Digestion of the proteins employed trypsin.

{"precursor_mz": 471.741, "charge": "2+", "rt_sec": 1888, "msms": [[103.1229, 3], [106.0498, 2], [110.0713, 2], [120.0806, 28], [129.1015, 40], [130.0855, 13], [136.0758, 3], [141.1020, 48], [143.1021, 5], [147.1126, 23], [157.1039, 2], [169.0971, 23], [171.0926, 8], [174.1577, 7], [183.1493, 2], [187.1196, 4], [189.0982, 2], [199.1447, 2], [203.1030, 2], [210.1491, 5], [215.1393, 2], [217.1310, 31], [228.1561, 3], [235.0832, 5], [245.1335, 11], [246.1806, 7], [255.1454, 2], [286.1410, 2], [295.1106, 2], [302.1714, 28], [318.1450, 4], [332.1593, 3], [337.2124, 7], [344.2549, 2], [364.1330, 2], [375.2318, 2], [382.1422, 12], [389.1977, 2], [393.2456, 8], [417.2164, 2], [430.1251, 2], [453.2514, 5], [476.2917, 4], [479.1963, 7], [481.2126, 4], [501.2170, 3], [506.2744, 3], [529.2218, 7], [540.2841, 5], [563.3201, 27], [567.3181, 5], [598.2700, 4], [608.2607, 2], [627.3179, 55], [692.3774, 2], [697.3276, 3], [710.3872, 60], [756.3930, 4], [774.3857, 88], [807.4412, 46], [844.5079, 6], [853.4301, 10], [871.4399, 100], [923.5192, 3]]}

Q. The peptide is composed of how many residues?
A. 8 residues.

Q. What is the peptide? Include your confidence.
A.
  APFSM(ox)FVK | very strong

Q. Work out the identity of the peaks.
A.
m/z 120.0806: immonium F
m/z 129.1015: y1-H2O
m/z 130.0855: y1-NH3
m/z 141.1020: a2
m/z 147.1126: y1
m/z 169.0971: b2
m/z 246.1806: y2
m/z 295.1106: int(M(ox)F)
m/z 332.1593: int(PFS)
m/z 364.1330: int(FSM(ox)-H2O)
m/z 382.1422: int(FSM(ox))
m/z 393.2456: y3
m/z 479.1963: int(PFSM(ox))
m/z 481.2126: int(SM(ox)FV)
m/z 540.2841: y4
m/z 563.3201: y5-CH4SO
m/z 627.3179: y5
m/z 710.3872: y6-CH4SO
m/z 774.3857: y6
m/z 807.4412: y7-CH4SO
m/z 853.4301: y7-H2O
m/z 871.4399: y7

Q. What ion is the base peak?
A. The identity of the m/z 871.4399 peak is y7: the last 7 residues (PFSMFVK), charge 1+.

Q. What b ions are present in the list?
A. b2.

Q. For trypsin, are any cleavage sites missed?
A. There are none.

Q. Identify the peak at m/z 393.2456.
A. The signal at m/z 393.2456 is annotated y3: the last 3 residues (FVK), charge 1+.